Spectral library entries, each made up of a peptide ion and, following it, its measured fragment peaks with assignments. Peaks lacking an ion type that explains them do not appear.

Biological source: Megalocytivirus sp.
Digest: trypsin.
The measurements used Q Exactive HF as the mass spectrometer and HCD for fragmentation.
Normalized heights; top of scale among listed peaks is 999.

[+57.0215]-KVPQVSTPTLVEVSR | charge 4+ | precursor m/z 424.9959
129.113 123 immonium R
158.092 131 y1-NH3
175.119 617 y1
183.113 381 b3-NH3++
186.124 649 b1
245.125 266 y2-NH3
262.150 528 y2
268.165 177 b2-NH3
285.191 190 b2
294.180 177 internal PTL-H2O
312.193 115 internal PTL
325.186 489 internal VPQ
343.208 100 y3-H2O
361.219 782 y3
472.253 445 y4-H2O
490.263 999 y4
510.302 179 b4
513.262 95 internal PQVST
589.333 483 y5
702.412 218 y6
803.453 158 y7
900.512 130 y8
901.521 132 y8 iso1
Est. probability: 0.85

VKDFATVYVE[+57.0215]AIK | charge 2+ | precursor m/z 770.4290
120.081 128 immonium F
129.102 999 y1-H2O
130.087 95 y1-NH3
136.076 128 immonium Y
147.113 150 y1
173.128 28 internal TV-CO
201.123 25 internal TV
211.144 25 b2-NH3
228.171 126 b2
244.130 50 internal KD
258.145 28 internal VE[+57.0215]-CO
260.197 54 y2
263.103 32 internal DF
286.140 27 internal VE[+57.0215]
325.187 29 b3-H2O
331.235 60 y3
334.140 30 internal DFA
343.198 112 b3
357.177 34 internal VE[+57.0215]A
449.202 41 internal YVE[+57.0215]
517.303 85 y4
520.243 43 internal YVE[+57.0215]A
616.367 60 y5
720.893 44 y12++
761.414 24 b7
779.433 129 y6
878.506 61 y7
979.549 136 y8
1050.585 102 y9
1197.656 71 y10
1312.681 174 y11
Est. probability: 0.90